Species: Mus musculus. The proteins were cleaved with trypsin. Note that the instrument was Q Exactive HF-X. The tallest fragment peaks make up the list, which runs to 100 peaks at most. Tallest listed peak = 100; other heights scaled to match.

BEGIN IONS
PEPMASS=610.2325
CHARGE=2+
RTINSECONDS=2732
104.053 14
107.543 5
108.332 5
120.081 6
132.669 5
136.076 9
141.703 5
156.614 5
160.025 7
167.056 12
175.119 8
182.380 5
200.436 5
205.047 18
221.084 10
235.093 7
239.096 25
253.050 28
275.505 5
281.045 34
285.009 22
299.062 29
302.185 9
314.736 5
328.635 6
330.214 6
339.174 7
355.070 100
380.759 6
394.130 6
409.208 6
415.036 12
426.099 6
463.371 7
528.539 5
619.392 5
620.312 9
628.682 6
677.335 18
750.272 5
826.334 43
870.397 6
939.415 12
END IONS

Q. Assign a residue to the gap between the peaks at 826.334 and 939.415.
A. gap=113.081; residue=leucine or isoleucine (L/I); residue mass=113.084

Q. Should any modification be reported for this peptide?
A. Yes - methylthio (MMTS) blocking on C2 and methylthio (MMTS) blocking on C4.

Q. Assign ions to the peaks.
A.
175.119  y1 +R
620.312  y5
677.335  y6 +G
339.174  y6++
826.334  y7 +C(+45.99)
939.415  y8 +I
281.045  b2 +MC(+45.99)
394.130  b3 +I
253.050  a2
104.053  immonium M
136.076  immonium Y

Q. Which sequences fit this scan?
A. MC(+45.99)IC(+45.99)GPGYQR
Confidence: 99%

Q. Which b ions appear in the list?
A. b2 and b3.

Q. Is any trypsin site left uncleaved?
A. The peptide contains none.

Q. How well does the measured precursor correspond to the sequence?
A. Using the theoretical m/z of 610.2311, one obtains an error of +2.3 ppm.